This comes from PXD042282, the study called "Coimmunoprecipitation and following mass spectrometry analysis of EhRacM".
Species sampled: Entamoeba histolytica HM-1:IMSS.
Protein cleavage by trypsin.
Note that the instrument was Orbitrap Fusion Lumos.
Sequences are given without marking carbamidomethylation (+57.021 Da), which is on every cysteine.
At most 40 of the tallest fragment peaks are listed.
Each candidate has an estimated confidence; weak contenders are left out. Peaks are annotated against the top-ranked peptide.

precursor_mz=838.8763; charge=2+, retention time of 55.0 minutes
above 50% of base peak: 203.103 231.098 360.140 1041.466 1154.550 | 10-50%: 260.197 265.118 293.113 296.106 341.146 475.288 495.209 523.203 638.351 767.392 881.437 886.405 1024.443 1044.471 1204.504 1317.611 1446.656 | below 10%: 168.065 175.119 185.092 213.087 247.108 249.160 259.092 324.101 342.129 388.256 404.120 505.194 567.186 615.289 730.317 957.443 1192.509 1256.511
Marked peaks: a2 (203.103) | b2-H2O (213.087) | b2 (231.098) | int EE (259.092) | y2 (260.197) | int EY-CO (265.118) | int EY (293.113) | b3-H2O (342.129) | b3 (360.140) | y3 (388.256) | y4 (475.288) | a4 (495.209) | b4-H2O (505.194) | b4 (523.203) | int CNEY (567.186) | y5 (638.351) | y6 (767.392) | y7 (881.437) | y8-NH3 (1024.443) | y8 (1041.466) | y9 (1154.550) | y10 (1317.611) | y11 (1446.656)
Plausible peptides:
- TEEYICNEYSQLK (confident, 99%)
Precursor mass error: -1.1 ppm
Species: Entamoeba histolytica
Residues whose order the peaks leave open: T1-E2, L12-K13
Probably mixed in: GDVSICSAGVDYNYR (2+, m/z 838.37): y1 (175.119) | y4 (615.289) | y5 (730.317) | y7 (886.405) | y8 (957.443) | y9 (1044.471) | y10 (1204.504)